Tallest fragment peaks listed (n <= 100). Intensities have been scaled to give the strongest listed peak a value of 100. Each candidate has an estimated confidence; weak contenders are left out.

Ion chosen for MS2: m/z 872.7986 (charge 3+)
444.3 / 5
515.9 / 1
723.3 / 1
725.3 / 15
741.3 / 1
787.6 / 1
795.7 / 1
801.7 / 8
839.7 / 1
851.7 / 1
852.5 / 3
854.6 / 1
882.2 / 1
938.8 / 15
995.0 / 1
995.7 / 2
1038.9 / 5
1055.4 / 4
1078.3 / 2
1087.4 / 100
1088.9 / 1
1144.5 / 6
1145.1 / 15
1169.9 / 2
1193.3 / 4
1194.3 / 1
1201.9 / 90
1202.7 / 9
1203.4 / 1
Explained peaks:
- y16(2+), 938.8
- y18(2+), 1038.9
- y19(2+), 1087.4
- y19(3+), 725.3
- y20(2+), 1144.5
- y21(2+), 1201.9
- y21(3+), 801.7
- b4, 444.3
Proposed peptide: TINDPSILPM[+15.9949]LIFDKDQGWGVLK (prob. 90%)
Formula: C120H190N28O35S
Mass error: +2.7 ppm
Backbone bonds with an ion: 5 of 22
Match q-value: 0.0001
Precursor neutral mass: 2615.374 Da
Residues whose order the peaks leave open: T1-I2, S6-I7, L8-K23

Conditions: The study covers Bathymodiolus thermophilus and Bathymodiolus azoricus. Conditions of this sample: material: gill tissue. Peptides were produced with trypsin as the protease. Fragment tolerance: 0.5 m/z.